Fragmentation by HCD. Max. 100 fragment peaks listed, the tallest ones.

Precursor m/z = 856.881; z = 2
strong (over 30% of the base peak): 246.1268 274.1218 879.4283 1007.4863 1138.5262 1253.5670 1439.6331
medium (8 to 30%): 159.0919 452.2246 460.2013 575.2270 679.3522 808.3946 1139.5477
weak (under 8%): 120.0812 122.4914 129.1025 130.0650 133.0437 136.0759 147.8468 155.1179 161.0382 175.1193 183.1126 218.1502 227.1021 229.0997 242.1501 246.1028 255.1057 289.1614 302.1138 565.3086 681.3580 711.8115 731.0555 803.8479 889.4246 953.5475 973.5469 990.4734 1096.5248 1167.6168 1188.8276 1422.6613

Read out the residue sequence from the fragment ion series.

The precursor sits at m/z 856.881 with charge 2+, so the neutral mass is 1711.747 Da.

y series, C-terminal end first, starting from the mass of water plus a proton (19.018):
y1 175.1193: +156.1015 = R
y2 289.1614: +114.0421 = N
y3 452.2246: +163.0632 = Y
y4 565.3086: +113.0840 = L/I
y5 679.3522: +114.0436 = N
y6 808.3946: +129.0424 = E
y7 879.4283: +71.0337 = A
y8 1007.4863: +128.0580 = Q
y9 1138.5262: +131.0399 = M
y10 1253.5670: +115.0408 = D
y11 1439.6331: +186.0661 = W
From the final y ion to the whole peptide (MH+): 273.12 = a gap consistent with C(+57.02) + L/I, or S + W

Series: b; read from: N-terminus; start: a proton (1.007):
b2 274.1218: +273.1145 = a gap consistent with C(+57.02) + L/I, or S + W
b3 460.2013: +186.0795 = W
b4 575.2270: +115.0257 = D

These singly charged ions give only part of the sequence: [273.1145 Da]WDMQAENLYNR. L = Leu or Ile.

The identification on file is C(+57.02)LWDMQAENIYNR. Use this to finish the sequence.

Gap 273.1145 -> C(+57.02)L (273.115)
Its calculated mass is 1711.745 Da, and the precursor gives 1711.747.

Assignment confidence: 0.99
Annotation: 133.0437 (a1) | 136.0759 (Imm-Y) | 159.0919 (Imm-W) | 175.1193 (y1) | 246.1268 (a2) | 274.1218 (b2) | 289.1614 (y2) | 302.1138 (internal-WD) | 452.2246 (y3) | 460.2013 (b3) | 565.3086 (y4) | 575.2270 (b4) | 679.3522 (y5) | 711.8115 (y11-NH3(2+)) | 808.3946 (y6) | 879.4283 (y7) | 1007.4863 (y8) | 1138.5262 (y9) | 1253.5670 (y10) | 1439.6331 (y11)